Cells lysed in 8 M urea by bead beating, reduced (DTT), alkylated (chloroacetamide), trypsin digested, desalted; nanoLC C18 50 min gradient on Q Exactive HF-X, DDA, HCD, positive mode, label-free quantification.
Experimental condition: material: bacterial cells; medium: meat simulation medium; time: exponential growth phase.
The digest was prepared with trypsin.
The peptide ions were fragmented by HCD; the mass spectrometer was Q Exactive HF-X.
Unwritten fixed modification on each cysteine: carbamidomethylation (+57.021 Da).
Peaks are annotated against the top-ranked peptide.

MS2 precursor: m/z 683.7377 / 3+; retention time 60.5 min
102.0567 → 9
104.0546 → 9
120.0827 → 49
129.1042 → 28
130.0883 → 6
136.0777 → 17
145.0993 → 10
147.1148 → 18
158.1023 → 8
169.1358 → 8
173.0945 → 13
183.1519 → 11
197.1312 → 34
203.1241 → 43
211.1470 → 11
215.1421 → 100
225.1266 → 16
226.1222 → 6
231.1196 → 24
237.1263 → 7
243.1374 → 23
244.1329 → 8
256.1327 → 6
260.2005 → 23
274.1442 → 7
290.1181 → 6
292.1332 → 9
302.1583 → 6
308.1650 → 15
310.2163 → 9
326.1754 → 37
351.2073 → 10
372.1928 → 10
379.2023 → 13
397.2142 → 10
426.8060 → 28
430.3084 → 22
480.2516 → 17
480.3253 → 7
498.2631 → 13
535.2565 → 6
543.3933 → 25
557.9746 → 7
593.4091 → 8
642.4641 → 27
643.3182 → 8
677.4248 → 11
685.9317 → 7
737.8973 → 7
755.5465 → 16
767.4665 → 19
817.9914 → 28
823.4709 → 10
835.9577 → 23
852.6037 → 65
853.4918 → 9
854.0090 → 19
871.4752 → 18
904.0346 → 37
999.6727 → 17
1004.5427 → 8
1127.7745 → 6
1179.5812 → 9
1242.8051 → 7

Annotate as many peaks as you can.
| m/z | ion |
|---|---|
| 147.11 | y1 +K |
| 260.20 | y2 +L |
| 430.31 | y4 +GI |
| 543.39 | y5 +I |
| 642.46 | y6 +V |
| 755.55 | y7 +L |
| 852.60 | y8 +P |
| 426.81 | y8²⁺ |
| 999.67 | y9 +F |
| 1127.77 | y10 +K |
| 1242.81 | y11 +D |
| 685.93 | y12²⁺ +Q |
| 767.47 | y13²⁺ +Y |
| 817.99 | y14²⁺ +T |
| 904.03 | y16²⁺ +TA |
| 243.14 | b2 +EL |
| 129.10 | y1-H2O |
| 130.09 | y1-NH3 |
| 677.42 | y12-NH3²⁺ |
| 225.13 | b2-H2O |
| 326.18 | b3-H2O |
| 397.21 | b4-H2O |
| 498.26 | b5-H2O |
| 1179.58 | b10-H2O |
| 102.06 | a1 |
| 215.14 | a2 |
| 145.10 | TA-CO internal |
| 173.09 | TA internal |
| 183.15 | PL-CO internal |
| 211.15 | PL internal |
| 244.13 | DK internal |
| 256.13 | TAT-H2O internal |
| 274.14 | TAT internal |
| 292.13 | YQ internal |
| 310.22 | PLV internal |
| 372.19 | QDK internal |
| 480.33 | PLVIG internal |
| 535.26 | YQDK internal |
| 593.41 | PLVIGI internal |
| 120.08 | immonium F |
| 136.08 | immonium Y |

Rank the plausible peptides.
ELTATYQDKFPLVIGILK
Confidence in the match: 0.99

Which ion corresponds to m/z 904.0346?
m/z 904.0346 = y16²⁺; the last 16 residues (TATYQDKFPLVIGILK), charge 2+.

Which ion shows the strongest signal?
m/z 215.1421 corresponds to a2, i.e. the first 2 residues (EL), charge 1+, minus CO.